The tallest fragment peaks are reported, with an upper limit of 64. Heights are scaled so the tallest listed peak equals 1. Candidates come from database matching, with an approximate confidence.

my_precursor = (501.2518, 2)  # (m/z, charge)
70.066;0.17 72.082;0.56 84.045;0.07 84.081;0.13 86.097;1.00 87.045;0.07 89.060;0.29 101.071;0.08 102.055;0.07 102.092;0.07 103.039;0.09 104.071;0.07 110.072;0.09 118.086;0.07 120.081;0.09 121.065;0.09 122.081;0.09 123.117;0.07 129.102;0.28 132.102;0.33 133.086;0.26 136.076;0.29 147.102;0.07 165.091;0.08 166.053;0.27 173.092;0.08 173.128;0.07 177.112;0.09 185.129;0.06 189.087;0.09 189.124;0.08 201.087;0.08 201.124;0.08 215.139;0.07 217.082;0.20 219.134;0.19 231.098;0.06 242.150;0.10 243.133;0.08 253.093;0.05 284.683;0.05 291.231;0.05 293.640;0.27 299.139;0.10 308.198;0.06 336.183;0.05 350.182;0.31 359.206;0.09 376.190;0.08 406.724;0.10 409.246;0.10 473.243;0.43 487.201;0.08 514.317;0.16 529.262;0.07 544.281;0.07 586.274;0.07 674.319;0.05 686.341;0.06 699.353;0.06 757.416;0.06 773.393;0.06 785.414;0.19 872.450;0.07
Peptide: SELQAPPLM[Oxidation], confident, 99%
Modified residues: oxidation on M9
Monoisotopic mass: 1000.4899 Da
Intensity explained: 32%
Source protein: MAD2L1-binding protein (MAD2L1BP, Q15013)
Species: Homo sapiens
Precursor neutral mass: 1000.489 Da
Explained peaks:
m/z 70.066: imm. P
m/z 84.045: imm. E-H2O
m/z 86.097: imm. L/I
m/z 101.071: imm. Q
m/z 102.055: imm. E
m/z 166.053: y1
m/z 189.087: a2
m/z 215.139: y2-CH4SO
m/z 217.082: b2
m/z 308.198: internal PPL
m/z 376.190: y3
m/z 409.246: y4-CH4SO
m/z 473.243: y4
m/z 529.262: b5
m/z 544.281: y5

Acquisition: The sample is from Homo sapiens. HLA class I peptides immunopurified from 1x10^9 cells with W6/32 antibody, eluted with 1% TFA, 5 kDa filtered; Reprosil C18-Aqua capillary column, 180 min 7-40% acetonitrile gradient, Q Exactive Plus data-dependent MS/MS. Sample conditions: strain: HMy2.C1R transfected with HLA-B*40:02; material: B lymphoblastoid cells; extract: HLA class I-bound peptides (W6/32 immunoaffinity, acid elution). The workflow contained no protease digestion step. Dissociation method: HCD.